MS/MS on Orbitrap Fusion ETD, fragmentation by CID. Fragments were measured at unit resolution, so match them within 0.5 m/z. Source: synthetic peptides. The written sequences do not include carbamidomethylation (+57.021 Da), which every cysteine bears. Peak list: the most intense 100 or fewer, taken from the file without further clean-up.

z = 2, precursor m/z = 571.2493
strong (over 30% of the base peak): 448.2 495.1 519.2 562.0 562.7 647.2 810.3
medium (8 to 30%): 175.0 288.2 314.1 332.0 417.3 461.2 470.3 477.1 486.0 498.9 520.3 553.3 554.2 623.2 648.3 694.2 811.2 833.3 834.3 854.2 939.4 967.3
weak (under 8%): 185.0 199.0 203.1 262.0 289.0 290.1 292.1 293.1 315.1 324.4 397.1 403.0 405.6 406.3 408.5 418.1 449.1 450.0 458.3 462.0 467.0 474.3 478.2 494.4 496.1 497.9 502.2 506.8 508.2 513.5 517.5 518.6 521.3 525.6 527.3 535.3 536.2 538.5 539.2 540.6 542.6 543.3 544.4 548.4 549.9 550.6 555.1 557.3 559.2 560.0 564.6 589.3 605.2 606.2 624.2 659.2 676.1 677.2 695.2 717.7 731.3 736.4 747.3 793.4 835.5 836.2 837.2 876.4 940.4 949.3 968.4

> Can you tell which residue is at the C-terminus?
Arginine, i.e. R.

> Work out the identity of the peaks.
288.2 -> y2 +LR; 448.2 -> y3 +C; 519.2 -> y4 +A; 647.2 -> y5 +Q; 810.3 -> y6 +Y; 939.4 -> y7 +E; 470.3 -> y7^2+; 332.0 -> b3 +DSE; 495.1 -> b4 +Y; 623.2 -> b5 +Q; 694.2 -> b6 +A; 854.2 -> b7 +C; 967.3 -> b8 +L; 461.2 -> y7-H2O^2+; 185.0 -> b2-H2O; 314.1 -> b3-H2O; 477.1 -> b4-H2O; 605.2 -> b5-H2O; 676.1 -> b6-H2O; 837.2 -> b7-NH3; 949.3 -> b8-H2O; 175.0 -> y1 or a2; 562.0 -> parent-H2O^2+; 449.1 -> y3 M+1; 478.2 -> b4-H2O M+1; 496.1 -> b4 M+1; 520.3 -> y4 M+1; 624.2 -> b5 M+1; 648.3 -> y5 M+1; 695.2 -> b6 M+1; 811.2 -> y6 M+1; 940.4 -> y7 M+1; 968.4 -> b8 M+1

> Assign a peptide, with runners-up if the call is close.
DSEYQACLR
ID confidence: 99%

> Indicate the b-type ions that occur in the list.
b3, b4, b5, b6, b7 and b8.

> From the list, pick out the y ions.
y2, y3, y4, y5, y6 and y7.